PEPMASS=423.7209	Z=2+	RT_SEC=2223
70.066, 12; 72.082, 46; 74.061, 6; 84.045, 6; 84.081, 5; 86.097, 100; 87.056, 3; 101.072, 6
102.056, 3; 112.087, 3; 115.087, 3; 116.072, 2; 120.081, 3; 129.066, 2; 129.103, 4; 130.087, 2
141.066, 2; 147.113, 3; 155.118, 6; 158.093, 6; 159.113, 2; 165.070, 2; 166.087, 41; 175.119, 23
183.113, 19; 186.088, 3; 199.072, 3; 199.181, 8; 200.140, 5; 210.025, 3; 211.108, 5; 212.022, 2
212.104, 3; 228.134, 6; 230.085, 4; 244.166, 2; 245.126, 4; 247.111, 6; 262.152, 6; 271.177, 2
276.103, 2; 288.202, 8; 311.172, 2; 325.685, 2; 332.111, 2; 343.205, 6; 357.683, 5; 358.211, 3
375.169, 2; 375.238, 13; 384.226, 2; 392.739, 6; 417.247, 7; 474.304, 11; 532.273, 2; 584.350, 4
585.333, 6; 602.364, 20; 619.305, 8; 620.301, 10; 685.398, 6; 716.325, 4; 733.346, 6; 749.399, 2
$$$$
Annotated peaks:
175.119,y_1
288.202,y_2
417.247,y_3
532.273,y_4
619.305,y_5
733.346,y_6
228.134,b_2
158.093,y_1-17
271.177,y_2-17
716.325,y_6-17
211.108,b_2-17
200.140,a_2
332.111,internal-SDE
84.045,imm(E-18)
86.097,imm(L/I)
87.056,imm(N)
102.056,imm(E)
112.087,imm(R-17)
Candidates, best first: {"LNSDELR": "99%"}
Molecular formula: C34H59N11O14
Precursor error: +3.5 ppm
Share of listed intensity explained: 39%
Cleavages seen: 6 of 6
Order taken from the database: none

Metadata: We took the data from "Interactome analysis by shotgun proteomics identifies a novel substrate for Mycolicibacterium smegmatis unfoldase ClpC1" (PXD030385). The sample originates from Mycolicibacterium smegmatis MC2 155. The sample: strain: MC2155; treatment: anti-FLAG co-immunoprecipitation. Digestion of the proteins employed trypsin. The peptides were measured on Q Exactive.